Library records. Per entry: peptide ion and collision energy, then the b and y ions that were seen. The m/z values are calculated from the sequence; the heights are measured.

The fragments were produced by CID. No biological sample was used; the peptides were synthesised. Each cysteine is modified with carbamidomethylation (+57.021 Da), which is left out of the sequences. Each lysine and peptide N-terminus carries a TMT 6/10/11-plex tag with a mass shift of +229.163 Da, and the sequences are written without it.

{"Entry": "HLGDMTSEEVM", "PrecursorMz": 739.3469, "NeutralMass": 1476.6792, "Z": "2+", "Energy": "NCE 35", "x": [550.766,615.287,652.362,664.821,783.402,884.450,971.482,1100.524,1229.567], "y": [8,100,2,34,2,4,2,3,4], "annotation": ["b8^2+","b9^2+","b4","b10^2+","b5","b6","b7","b8","b9"]}

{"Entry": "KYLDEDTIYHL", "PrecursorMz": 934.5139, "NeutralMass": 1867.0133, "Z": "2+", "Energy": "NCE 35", "x": [269.161,432.224,445.716,545.308,559.772,587.428,611.840,641.304,646.356,662.363,718.906,750.491,761.383,800.437,863.576,868.967,890.425,978.602,1005.452,1107.645,1118.536,1222.672,1281.600,1323.720,1436.804,1599.867], "y": [4,10,1,4,2,6,14,2,12,20,47,2,4,85,3,100,21,29,2,6,2,24,3,5,20,34], "annotation": ["y2","y3","y7^2+","y4","y9^2+","b1","b6^2+","y10^2+","y5","b7^2+","b8^2+","b2","y6","b9^2+","b3","b10^2+","y7","b4","y8","b5","y9","b6","y10","b7","b8","b9"]}

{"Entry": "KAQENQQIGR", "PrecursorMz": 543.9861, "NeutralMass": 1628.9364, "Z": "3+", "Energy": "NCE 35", "x": [173.116,175.119,232.140,294.218,301.174,329.736,345.224,358.196,393.766,458.287,473.283,486.746,515.308,522.265,579.338,587.428,601.342,643.367,658.465,699.909,715.385,728.420,786.524,844.427,915.566,972.486,1029.609,1043.523], "y": [3,9,5,9,2,12,6,2,28,46,10,22,25,30,28,19,8,100,5,35,25,51,3,12,1,8,1,9], "annotation": ["y3^2+","y1","y2","b1^2+","y5^2+","b2^2+","y3","y6^2+","b3^2+","b4^2+","y4","y8^2+","b5^2+","y9^2+","b6^2+","b1","y5","b7^2+","b2","b8^2+","y6","b9^2+","b3","y7","b4","y8","b5","y9"]}

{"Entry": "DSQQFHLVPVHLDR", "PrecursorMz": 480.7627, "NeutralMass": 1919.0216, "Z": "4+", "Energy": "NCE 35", "x": [175.119,270.648,290.146,316.859,345.197,368.709,403.230,411.568,432.229,454.254,474.785,486.740,496.941,506.607,525.951,540.289,543.282,544.302,560.288,582.644,592.817,616.849,639.357,641.343,688.346,690.877,736.410,759.407,835.478,948.562], "y": [19,56,11,8,17,42,89,8,11,11,17,22,8,42,81,56,64,42,25,31,83,14,8,22,25,100,28,3,22,3], "annotation": ["y1","y4^2+","y2","y8^3+","b1","y6^2+","y3","y10^3+","b2","y11^3+","y8^2+","b6^2+","y12^3+","b11^3+","y13^3+","y4","b7^2+","b12^3+","b3","b13^3+","b8^2+","y10^2+","y5","b9^2+","b4","b10^2+","y6","b11^2+","y7","y8"]}

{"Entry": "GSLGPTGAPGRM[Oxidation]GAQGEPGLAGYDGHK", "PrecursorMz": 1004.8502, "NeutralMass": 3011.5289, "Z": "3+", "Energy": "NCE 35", "x": [376.276,487.308,544.329,570.356,622.335,870.488,885.444,905.468,933.970,962.481,976.505,1054.541,1072.031,1164.584,1222.097,1243.663,1263.621,1319.137,1429.727], "y": [12,6,6,53,12,18,29,6,6,12,12,12,12,6,100,35,12,12,12], "annotation": ["y1","b3","b4","y3","y10^2+","b8","b17^2+","y6","b18^2+","b19^2+","y7","b21^2+","y19^2+","b23^2+","b24^2+","y10","y24^2+","b26^2+","y12"]}

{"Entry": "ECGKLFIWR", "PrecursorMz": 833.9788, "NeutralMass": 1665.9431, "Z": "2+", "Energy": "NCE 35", "x": [359.213,361.198,367.721,474.282,519.243,523.807,546.350,574.861,576.265,597.341,621.351,653.883,654.876,734.435,746.923,933.523,1046.607,1091.693,1148.714,1193.675,1306.759,1308.745,1492.839], "y": [15,14,1,13,6,10,3,9,6,55,29,79,100,23,67,15,18,4,21,28,30,36,56], "annotation": ["b1","y2","y5^2+","y3","b2","b5^2+","y6^2+","y7^2+","b3","b6^2+","y4","b7^2+","y8^2+","y5","b8^2+","b4","b5","y6","y7","b6","b7","y8","b8"]}